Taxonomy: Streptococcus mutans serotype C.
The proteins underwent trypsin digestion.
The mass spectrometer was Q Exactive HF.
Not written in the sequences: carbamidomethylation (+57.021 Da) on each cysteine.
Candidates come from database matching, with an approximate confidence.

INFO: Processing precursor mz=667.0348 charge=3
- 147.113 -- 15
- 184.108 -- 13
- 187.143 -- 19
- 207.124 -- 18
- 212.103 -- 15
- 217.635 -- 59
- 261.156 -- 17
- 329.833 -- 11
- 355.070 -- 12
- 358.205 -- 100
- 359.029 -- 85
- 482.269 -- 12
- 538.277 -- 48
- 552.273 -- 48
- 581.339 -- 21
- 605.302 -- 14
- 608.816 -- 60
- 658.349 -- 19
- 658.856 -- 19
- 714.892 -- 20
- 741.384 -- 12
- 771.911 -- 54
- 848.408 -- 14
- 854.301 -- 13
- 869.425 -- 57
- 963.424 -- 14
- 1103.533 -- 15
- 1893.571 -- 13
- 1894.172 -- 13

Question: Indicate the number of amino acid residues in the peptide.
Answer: A total of 17 residues.

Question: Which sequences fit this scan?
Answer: REPVVCQPHLVLNVPNK 0.99

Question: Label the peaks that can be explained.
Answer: 147.113 y1; 184.108 internal PN-CO; 212.103 internal PN; 261.156 y2; 358.205 y3; 482.269 b4; 552.273 b9(2+); 581.339 b5; 608.816 b10(2+); 658.349 b11(2+); 658.856 b11(2+) M+1; 714.892 b12(2+); 771.911 b13(2+); 869.425 b7; 1103.533 b9

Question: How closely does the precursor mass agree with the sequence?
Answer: With a calculated m/z of 667.0350, the error comes to -0.4 ppm.

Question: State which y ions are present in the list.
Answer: y1, y2 and y3.

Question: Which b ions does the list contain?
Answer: b4, b5, b7, b9, b10, b11, b12 and b13.